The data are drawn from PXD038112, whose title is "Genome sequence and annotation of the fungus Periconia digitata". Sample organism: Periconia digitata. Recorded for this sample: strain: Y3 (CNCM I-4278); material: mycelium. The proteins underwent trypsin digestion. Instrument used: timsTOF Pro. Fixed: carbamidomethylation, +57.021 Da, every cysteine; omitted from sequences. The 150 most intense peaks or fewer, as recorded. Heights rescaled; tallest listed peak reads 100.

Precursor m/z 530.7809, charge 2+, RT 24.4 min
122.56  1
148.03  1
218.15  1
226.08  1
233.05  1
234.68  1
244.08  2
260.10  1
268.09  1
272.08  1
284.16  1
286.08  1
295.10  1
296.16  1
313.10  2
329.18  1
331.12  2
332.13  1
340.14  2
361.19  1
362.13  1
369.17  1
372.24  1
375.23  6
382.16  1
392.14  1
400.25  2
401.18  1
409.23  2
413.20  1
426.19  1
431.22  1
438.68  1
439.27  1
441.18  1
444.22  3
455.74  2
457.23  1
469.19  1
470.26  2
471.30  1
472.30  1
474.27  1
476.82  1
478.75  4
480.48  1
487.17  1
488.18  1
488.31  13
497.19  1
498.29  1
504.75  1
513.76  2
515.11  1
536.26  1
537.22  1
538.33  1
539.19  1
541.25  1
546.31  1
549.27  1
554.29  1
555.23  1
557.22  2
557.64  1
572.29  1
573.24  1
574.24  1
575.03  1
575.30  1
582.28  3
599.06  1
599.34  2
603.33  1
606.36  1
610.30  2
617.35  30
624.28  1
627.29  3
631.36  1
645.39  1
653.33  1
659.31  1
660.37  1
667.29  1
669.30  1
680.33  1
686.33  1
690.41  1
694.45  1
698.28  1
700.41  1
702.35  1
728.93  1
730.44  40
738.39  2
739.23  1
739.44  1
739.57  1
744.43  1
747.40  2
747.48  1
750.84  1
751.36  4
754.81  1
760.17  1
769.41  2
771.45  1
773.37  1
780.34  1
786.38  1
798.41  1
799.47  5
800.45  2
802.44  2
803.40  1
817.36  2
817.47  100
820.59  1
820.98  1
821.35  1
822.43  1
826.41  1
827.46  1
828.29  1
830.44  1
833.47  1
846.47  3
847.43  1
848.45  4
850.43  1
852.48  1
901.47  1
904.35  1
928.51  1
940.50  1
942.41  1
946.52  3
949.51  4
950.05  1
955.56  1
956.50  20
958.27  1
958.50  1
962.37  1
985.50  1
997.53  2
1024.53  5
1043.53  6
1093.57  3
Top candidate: NESLEISIR
Confidence in the match: confident
Mods: none
Chemical formula: C44H77N13O17
Precursor mass error: -8.3 ppm
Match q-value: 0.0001
Measured neutral mass: 1059.547 Da
Residues the ladder does not order: I8-R9
What each peak is:
mz,ion
226.08,b2-H2O
331.12,b3
375.23,y3
426.19,b4-H2O
471.30,y4-NH3
472.30,y4-NH3 isotope
488.31,y4
555.23,b5-H2O
573.24,b5
574.24,b5 isotope
599.34,y5-H2O
617.35,y5
669.30,b6-NH3
686.33,b6
730.44,y6
773.37,b7
799.47,y7-H2O
800.45,y7-NH3
817.47,y7
928.51,y8-H2O
946.52,y8